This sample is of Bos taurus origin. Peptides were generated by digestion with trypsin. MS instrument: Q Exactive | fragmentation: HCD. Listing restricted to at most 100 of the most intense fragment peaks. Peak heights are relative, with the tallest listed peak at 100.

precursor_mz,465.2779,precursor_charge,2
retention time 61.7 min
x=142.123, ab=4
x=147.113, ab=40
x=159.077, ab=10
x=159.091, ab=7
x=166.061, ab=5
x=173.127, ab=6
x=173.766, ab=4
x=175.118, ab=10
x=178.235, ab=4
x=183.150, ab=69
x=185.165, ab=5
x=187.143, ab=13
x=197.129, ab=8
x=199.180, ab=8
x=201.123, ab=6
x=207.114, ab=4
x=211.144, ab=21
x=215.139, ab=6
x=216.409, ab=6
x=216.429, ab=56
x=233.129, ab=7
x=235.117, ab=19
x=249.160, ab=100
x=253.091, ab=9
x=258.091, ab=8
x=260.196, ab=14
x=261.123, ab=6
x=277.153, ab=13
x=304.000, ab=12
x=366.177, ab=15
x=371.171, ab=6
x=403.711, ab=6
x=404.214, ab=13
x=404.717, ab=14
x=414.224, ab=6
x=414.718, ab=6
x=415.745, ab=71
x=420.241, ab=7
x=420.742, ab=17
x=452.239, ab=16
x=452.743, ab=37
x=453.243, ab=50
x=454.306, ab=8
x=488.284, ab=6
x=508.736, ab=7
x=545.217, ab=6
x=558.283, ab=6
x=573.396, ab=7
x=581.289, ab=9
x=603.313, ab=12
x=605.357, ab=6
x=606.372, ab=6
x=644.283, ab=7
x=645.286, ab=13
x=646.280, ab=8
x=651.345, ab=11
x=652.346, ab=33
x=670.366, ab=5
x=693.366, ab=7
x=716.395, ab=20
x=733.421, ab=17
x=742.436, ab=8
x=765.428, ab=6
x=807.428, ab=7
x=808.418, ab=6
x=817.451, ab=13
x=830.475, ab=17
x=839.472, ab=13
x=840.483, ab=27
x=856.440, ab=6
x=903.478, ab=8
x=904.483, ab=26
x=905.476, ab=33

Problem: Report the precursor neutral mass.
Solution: Evaluating 2 × (m/z − 1.00728) gives 928.541 Da.

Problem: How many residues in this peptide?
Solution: 8 amino acid residues.

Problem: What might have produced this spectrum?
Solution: {"VPC[Carbamidomethyl]LVTLK": 0.98}

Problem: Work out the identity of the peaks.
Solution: 415.745 y7^2+ | 147.113 y1 | 652.346 b6-H2O | 716.395 y6-NH3 | 830.475 y7 | 733.421 y6 | 452.239 b4-H2O | 260.196 y2 | 197.129 b2 | 573.396 y5 | 765.428 b7-H2O | 670.366 b6

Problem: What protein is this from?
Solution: Transcription activation suppressor (TASOR, A0AAA9S166), residues 1346 to 1353; it is shared, with other genes numbering 1.